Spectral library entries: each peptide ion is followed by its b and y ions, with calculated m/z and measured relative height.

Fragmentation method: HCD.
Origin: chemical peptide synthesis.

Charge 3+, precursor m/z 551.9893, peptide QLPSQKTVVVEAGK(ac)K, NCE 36
Masse 147.11, Int. 32.0 <y_1>
Masse 242.15, Int. 27.0 <b_2>
Masse 317.22, Int. 26.0 <y_2>
Masse 337.20, Int. 3.0 <y_6++>
Masse 339.20, Int. 3.0 <b_3>
Masse 374.24, Int. 38.0 <y_3>
Masse 445.28, Int. 82.0 <y_4>
Masse 550.84, Int. 4.0 <y_10++>
Masse 574.32, Int. 67.0 <y_5>
Masse 658.38, Int. 16.0 <y_12++>
Masse 673.39, Int. 100.0 <y_6>
Masse 706.91, Int. 55.0 <y_13++>
Masse 772.46, Int. 71.0 <y_7>
Masse 871.52, Int. 39.0 <y_8>
Masse 972.57, Int. 57.0 <y_9>
Masse 1100.67, Int. 23.0 <y_10>
Masse 1228.73, Int. 4.0 <y_11>
Masse 1315.76, Int. 4.0 <y_12>

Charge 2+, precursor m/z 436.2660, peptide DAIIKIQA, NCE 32
Masse 187.07, Int. 62.4 <b_2>
Masse 218.11, Int. 26.0 <y_2>
Masse 300.16, Int. 24.7 <b_3>
Masse 331.20, Int. 32.5 <y_3>
Masse 343.23, Int. 3.9 <y_6++>
Masse 413.24, Int. 6.5 <b_4>
Masse 459.29, Int. 75.3 <y_4>
Masse 572.38, Int. 100.0 <y_5>
Masse 654.42, Int. 5.2 <b_6>
Masse 685.46, Int. 19.5 <y_6>

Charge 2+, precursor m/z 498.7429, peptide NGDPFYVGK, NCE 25
Masse 147.11, Int. 3.0 <y_1>
Masse 172.07, Int. 36.0 <b_2>
Masse 204.13, Int. 14.0 <y_2>
Masse 287.10, Int. 26.0 <b_3>
Masse 303.20, Int. 10.0 <y_3>
Masse 355.70, Int. 42.0 <y_6++>
Masse 413.21, Int. 3.0 <y_7++>
Masse 466.27, Int. 9.0 <y_4>
Masse 613.33, Int. 8.0 <y_5>
Masse 710.39, Int. 100.0 <y_6>
Masse 793.35, Int. 3.0 <b_7>
Masse 825.41, Int. 11.0 <y_7>
Masse 882.44, Int. 11.0 <y_8>

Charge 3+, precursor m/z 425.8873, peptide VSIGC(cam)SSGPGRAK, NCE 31
Masse 147.11, Int. 6.0 <y_1>
Masse 187.11, Int. 22.0 <b_2>
Masse 218.15, Int. 3.0 <y_2>
Masse 264.67, Int. 8.0 <y_5++>
Masse 293.18, Int. 5.0 <y_6++>
Masse 336.69, Int. 5.0 <y_7++>
Masse 374.25, Int. 1.0 <y_3>
Masse 380.21, Int. 10.0 <y_8++>
Masse 431.27, Int. 5.0 <y_4>
Masse 460.22, Int. 28.0 <y_9++>
Masse 488.74, Int. 100.0 <y_10++>
Masse 528.33, Int. 29.0 <y_5>
Masse 545.28, Int. 48.0 <y_11++>
Masse 585.35, Int. 46.0 <y_6>
Masse 588.79, Int. 73.0 <y_12++>
Masse 672.38, Int. 38.0 <y_7>
Masse 759.41, Int. 56.0 <y_8>
Masse 919.44, Int. 10.0 <y_9>
Masse 976.46, Int. 47.0 <y_10>

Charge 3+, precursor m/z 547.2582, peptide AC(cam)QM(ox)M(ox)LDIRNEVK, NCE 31
Masse 147.11, Int. 35.0 <y_1>
Masse 232.08, Int. 55.0 <b_2>
Masse 246.18, Int. 40.0 <y_2>
Masse 360.13, Int. 6.0 <b_3>
Masse 379.73, Int. 100.0 <y_6++>
Masse 437.24, Int. 8.0 <y_7++>
Masse 489.27, Int. 4.0 <y_4>
Masse 493.79, Int. 9.0 <y_8++>
Masse 507.17, Int. 4.0 <b_4>
Masse 567.30, Int. 16.0 <y_9++>
Masse 640.82, Int. 40.0 <y_10++>
Masse 645.37, Int. 6.0 <y_5>
Masse 654.20, Int. 2.0 <b_5>
Masse 697.80, Int. 6.0 <b_11++>
Masse 704.85, Int. 65.0 <y_11++>
Masse 758.45, Int. 14.0 <y_6>
Masse 784.87, Int. 11.0 <y_12++>
Masse 873.48, Int. 7.0 <y_7>
Masse 882.32, Int. 3.0 <b_7>
Masse 986.56, Int. 4.0 <y_8>
Masse 1133.60, Int. 3.0 <y_9>

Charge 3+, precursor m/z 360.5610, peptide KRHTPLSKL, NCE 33
Masse 132.10, Int. 85.7 <y_1>
Masse 211.63, Int. 64.3 <b_3++>
Masse 260.20, Int. 64.3 <y_2>
Masse 262.16, Int. 28.6 <b_4++>
Masse 279.19, Int. 60.7 <y_5++>
Masse 285.20, Int. 50.0 <b_2>
Masse 310.68, Int. 21.4 <b_5++>
Masse 329.71, Int. 7.1 <y_6++>
Masse 347.23, Int. 100.0 <y_3>
Masse 367.23, Int. 21.4 <b_6++>
Masse 410.74, Int. 25.0 <b_7++>
Masse 422.26, Int. 50.0 <b_3>
Masse 460.31, Int. 57.1 <y_4>
Masse 474.79, Int. 39.3 <b_8++>
Masse 523.31, Int. 25.0 <b_4>
Masse 557.37, Int. 67.8 <y_5>
Masse 620.36, Int. 7.1 <b_5>
Masse 733.45, Int. 17.9 <b_6>
Masse 820.48, Int. 7.1 <b_7>

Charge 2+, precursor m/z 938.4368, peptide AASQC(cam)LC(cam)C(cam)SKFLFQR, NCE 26
Masse 175.12, Int. 28.6 <y_1>
Masse 303.18, Int. 28.6 <y_2>
Masse 450.25, Int. 42.8 <y_3>
Masse 563.33, Int. 28.6 <y_4>
Masse 710.40, Int. 57.1 <y_5>
Masse 759.85, Int. 42.8 <y_11++>
Masse 823.88, Int. 28.6 <y_12++>
Masse 867.40, Int. 100.0 <y_13++>
Masse 925.53, Int. 28.6 <y_7>
Masse 1085.56, Int. 42.8 <y_8>
Masse 1245.59, Int. 57.1 <y_9>
Masse 1313.54, Int. 14.3 <b_11>
Masse 1358.67, Int. 28.6 <y_10>
Masse 1426.63, Int. 28.6 <b_12>
Masse 1518.70, Int. 28.6 <y_11>

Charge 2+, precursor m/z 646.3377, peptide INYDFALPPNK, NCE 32
Masse 147.11, Int. 5.0 <y_1>
Masse 228.13, Int. 24.0 <b_2>
Masse 261.16, Int. 3.0 <y_2>
Masse 358.21, Int. 9.0 <y_3>
Masse 391.20, Int. 2.0 <b_3>
Masse 455.26, Int. 100.0 <y_4>
Masse 506.22, Int. 3.0 <b_4>
Masse 568.35, Int. 7.0 <y_5>
Masse 639.38, Int. 7.0 <y_6>
Masse 724.33, Int. 5.0 <b_6>
Masse 786.45, Int. 10.0 <y_7>
Masse 901.48, Int. 9.0 <y_8>
Masse 1064.54, Int. 17.0 <y_9>
Masse 1178.58, Int. 6.0 <y_10>

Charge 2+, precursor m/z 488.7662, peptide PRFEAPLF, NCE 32
Masse 166.09, Int. 45.0 <y_1>
Masse 254.16, Int. 3.0 <b_2>
Masse 265.64, Int. 2.0 <b_4++>
Masse 279.17, Int. 2.0 <y_2>
Masse 301.16, Int. 9.0 <b_5++>
Masse 349.68, Int. 48.0 <b_6++>
Masse 376.22, Int. 5.0 <y_3>
Masse 530.27, Int. 24.0 <b_4>
Masse 601.31, Int. 100.0 <b_5>
Masse 698.36, Int. 4.0 <b_6>
Masse 811.45, Int. 37.0 <b_7>

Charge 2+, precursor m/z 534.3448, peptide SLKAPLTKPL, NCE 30
Masse 132.10, Int. 10.0 <y_1>
Masse 201.12, Int. 8.0 <b_2>
Masse 229.15, Int. 100.0 <y_2>
Masse 329.22, Int. 7.0 <b_3>
Masse 334.72, Int. 4.0 <y_6++>
Masse 357.25, Int. 6.0 <y_3>
Masse 400.26, Int. 42.0 <b_4>
Masse 434.29, Int. 27.0 <y_8++>
Masse 458.30, Int. 4.0 <y_4>
Masse 468.80, Int. 4.0 <b_9++>
Masse 610.39, Int. 4.0 <b_6>
Masse 668.43, Int. 43.0 <y_6>
Masse 711.44, Int. 10.0 <b_7>
Masse 739.47, Int. 22.0 <y_7>
Masse 839.53, Int. 27.0 <b_8>
Masse 867.57, Int. 8.0 <y_8>

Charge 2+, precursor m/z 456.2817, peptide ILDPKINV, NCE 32
Masse 118.09, Int. 5.0 <y_1>
Masse 227.18, Int. 19.0 <b_2>
Masse 232.13, Int. 4.0 <y_2>
Masse 285.68, Int. 2.0 <y_5++>
Masse 342.20, Int. 6.0 <b_3>
Masse 345.21, Int. 5.0 <y_3>
Masse 473.31, Int. 10.0 <y_4>
Masse 567.35, Int. 9.0 <b_5>
Masse 570.36, Int. 100.0 <y_5>
Masse 685.39, Int. 19.0 <y_6>
Masse 798.47, Int. 8.0 <y_7>

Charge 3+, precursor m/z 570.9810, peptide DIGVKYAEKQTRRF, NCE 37
Masse 166.09, Int. 6.0 <y_1>
Masse 229.12, Int. 18.0 <b_2>
Masse 286.14, Int. 26.0 <b_3>
Masse 322.19, Int. 3.0 <y_2>
Masse 418.25, Int. 10.0 <y_6++>
Masse 482.77, Int. 4.0 <y_7++>
Masse 518.29, Int. 16.0 <y_8++>
Masse 599.82, Int. 58.0 <y_9++>
Masse 663.87, Int. 69.0 <y_10++>
Masse 707.39, Int. 1.0 <y_5>
Masse 713.40, Int. 11.0 <y_11++>
Masse 741.91, Int. 100.0 <y_12++>
Masse 747.40, Int. 2.0 <b_7>
Masse 835.49, Int. 1.0 <y_6>
Masse 1035.57, Int. 1.0 <y_8>